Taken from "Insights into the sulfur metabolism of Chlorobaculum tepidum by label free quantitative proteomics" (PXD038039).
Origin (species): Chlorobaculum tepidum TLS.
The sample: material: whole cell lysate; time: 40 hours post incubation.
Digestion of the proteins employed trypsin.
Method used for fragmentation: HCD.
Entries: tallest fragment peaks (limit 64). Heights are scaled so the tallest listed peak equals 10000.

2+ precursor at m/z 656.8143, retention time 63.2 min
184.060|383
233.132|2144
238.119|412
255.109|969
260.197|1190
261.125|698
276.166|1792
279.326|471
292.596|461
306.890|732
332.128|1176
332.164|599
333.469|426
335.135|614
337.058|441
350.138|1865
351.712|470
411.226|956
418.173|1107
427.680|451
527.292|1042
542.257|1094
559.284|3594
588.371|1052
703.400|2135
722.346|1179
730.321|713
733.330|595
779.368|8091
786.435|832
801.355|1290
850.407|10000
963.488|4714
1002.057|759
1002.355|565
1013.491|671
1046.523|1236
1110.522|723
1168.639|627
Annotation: 276.166 y2+; 559.284 y5+; 722.346 y6+; 779.368 y7+; 850.407 y8+; 963.488 y9+; 1110.522 y10+; 350.138 b3+; 542.257 y5-NH3+; 1046.523 y10-CH4SO+; 332.128 b3-H2O+; 233.132 int. M(ox)I-CO; 261.125 int. M(ox)I; 332.164 int. M(ox)IA
Best hit: TTM(ox)IAGYPGETR (99%)
Modified residues: oxidation on M3
Elemental formula: C55H89N15O20S
Theoretical neutral mass: 1311.6129 Da
Precursor error: +0.9 ppm
Bond coverage: 7 of 11
Protein match: Ribosomal protein uS12 methylthiotransferase RimO (rimO, Q8KCL7)
Residues: 293-304
Species: Chlorobaculum tepidum
Stretches of unproven order: P8-E10, T11-R12